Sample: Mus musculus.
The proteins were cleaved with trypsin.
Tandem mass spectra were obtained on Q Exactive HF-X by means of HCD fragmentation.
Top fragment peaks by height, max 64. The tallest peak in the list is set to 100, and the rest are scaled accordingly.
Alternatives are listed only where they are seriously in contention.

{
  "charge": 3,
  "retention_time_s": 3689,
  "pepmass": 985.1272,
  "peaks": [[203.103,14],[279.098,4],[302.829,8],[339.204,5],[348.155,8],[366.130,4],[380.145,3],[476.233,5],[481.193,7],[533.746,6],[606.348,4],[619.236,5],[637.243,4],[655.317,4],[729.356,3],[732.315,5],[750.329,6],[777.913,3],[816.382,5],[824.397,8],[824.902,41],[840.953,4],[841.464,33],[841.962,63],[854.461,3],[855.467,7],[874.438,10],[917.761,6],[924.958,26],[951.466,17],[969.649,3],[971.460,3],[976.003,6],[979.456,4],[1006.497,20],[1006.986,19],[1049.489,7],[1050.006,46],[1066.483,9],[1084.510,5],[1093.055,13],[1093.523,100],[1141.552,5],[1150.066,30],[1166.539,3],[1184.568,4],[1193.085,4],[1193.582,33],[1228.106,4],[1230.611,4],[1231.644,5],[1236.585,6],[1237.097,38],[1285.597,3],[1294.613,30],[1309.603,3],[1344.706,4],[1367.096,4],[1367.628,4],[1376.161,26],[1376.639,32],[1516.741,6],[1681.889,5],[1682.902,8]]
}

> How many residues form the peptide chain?
It has 25 residues.

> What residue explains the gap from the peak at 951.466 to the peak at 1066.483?
The gap comes to 115.017. The residue that fits is asparagine (N) with deamidation, residue mass 115.027.

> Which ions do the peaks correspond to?
203.103 b2, 279.098 internal YD, 348.155 b3-H2O, 366.130 internal YDS, 380.145 internal TYD, 476.233 y7++, 481.193 b4, 533.746 y8++, 606.348 y4, 637.243 b6-H2O, 655.317 y10++, 750.329 b7-H2O, 816.382 y13-NH3++, 824.902 y13++, 874.438 y14++, 917.761 y23+++, 924.958 y15++, 951.466 y7, 979.456 prec-NH3+++, 1006.497 y16++, 1050.006 y17++, 1066.483 y8, 1084.510 y18-H2O++, 1093.523 y18++, 1141.552 y19-NH3++, 1150.066 y19++, 1184.568 y20-H2O++, 1193.582 y20++, 1237.097 y21++, 1285.597 y22-H2O++, 1294.613 y22++, 1309.603 y10, 1367.628 y23-NH3++

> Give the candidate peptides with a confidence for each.
TTYDSSLSSYTVPLEKDN[+0.9840]SEEFRQR [almost certain, 99%]